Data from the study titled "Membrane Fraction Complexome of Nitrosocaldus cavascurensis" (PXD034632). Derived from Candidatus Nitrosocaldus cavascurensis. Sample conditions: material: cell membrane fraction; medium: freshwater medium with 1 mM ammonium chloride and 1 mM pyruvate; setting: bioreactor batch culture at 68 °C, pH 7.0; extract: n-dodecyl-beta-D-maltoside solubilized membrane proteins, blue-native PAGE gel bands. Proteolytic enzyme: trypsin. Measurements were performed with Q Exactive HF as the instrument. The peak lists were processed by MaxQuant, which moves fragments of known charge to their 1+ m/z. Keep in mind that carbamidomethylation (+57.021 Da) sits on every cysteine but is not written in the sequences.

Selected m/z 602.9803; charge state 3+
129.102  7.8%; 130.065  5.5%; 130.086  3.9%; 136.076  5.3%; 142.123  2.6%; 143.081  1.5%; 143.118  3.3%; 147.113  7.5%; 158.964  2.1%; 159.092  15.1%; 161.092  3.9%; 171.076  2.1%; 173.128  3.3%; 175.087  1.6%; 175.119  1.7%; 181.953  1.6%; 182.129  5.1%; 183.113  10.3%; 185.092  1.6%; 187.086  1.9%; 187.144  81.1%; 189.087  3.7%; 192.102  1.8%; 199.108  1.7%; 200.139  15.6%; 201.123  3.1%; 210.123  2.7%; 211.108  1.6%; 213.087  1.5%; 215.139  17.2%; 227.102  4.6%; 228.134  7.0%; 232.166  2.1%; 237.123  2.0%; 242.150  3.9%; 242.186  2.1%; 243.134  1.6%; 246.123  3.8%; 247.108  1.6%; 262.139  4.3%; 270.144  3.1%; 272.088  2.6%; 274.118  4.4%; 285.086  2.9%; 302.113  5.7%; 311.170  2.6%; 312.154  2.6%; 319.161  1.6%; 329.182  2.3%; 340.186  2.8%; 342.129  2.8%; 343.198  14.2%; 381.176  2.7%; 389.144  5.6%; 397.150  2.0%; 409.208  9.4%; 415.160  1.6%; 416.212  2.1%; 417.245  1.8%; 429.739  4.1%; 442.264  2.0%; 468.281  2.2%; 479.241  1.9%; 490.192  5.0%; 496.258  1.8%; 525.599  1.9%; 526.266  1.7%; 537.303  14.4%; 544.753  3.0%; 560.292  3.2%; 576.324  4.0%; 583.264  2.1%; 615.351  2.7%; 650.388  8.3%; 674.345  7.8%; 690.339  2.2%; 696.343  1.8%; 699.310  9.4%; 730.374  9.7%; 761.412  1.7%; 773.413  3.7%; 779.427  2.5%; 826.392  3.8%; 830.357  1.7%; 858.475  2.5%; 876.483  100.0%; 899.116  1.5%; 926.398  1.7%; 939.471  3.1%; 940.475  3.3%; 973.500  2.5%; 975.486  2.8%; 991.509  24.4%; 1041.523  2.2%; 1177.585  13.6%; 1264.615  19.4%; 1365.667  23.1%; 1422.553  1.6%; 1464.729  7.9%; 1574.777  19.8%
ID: TLQVTSWDPEIKFDK 0.99
Modified residues: none; Monoisotopic mass: 1805.9200 Da; Precursor mass error: -0.5 ppm; Bond coverage: 13 of 14; Protein match: Putative Surface associated S-layer protein (NCAV_0187, A0A2K5AP30); Protein's organism: Candidatus Nitrosocaldus; Stretches of unproven order: T1-L2
Labelled peaks: 129.10 -> y(1)-H2O; 130.09 -> y(1)-NH3; 147.11 -> y(1); 159.09 -> immonium W; 161.09 -> int TS-CO; 171.08 -> int TS-H2O; 173.13 -> int VT-CO; 183.11 -> int VT-H2O; 185.09 -> int DP-CO; 187.14 -> a(2); 189.09 -> int TS; 199.11 -> int PE-CO; 200.14 -> int QV-CO; 201.12 -> int VT; 213.09 -> int DP; 215.14 -> b(2); 227.10 -> int PE; 228.13 -> int QV; 242.15 -> int LQ; 242.19 -> int IK; 243.13 -> int EI; 246.12 -> int SW-CO; 262.14 -> y(2); 274.12 -> int SW; 302.11 -> int WD; 311.17 -> int QVT-H2O; 329.18 -> int QVT; 340.19 -> int PEI; 342.13 -> int DPE; 343.20 -> b(3); 389.14 -> int SWD; 409.21 -> y(3); 416.21 -> int QVTS; 429.74 -> y(7)-H2O++; 442.26 -> b(4); 468.28 -> int PEIK; 490.19 -> int TSWD; 496.26 -> y(8)++; 537.30 -> y(4); 615.35 -> int PEIKF; 650.39 -> y(5); 730.37 -> int PEIKFD; 761.41 -> y(6)-H2O; 779.43 -> y(6); 858.48 -> y(7)-H2O; 876.48 -> y(7); 973.50 -> y(8)-H2O; 991.51 -> y(8); 1177.59 -> y(9); 1264.62 -> y(10); 1365.67 -> y(11); 1464.73 -> y(12); 1574.78 -> y(13)-H2O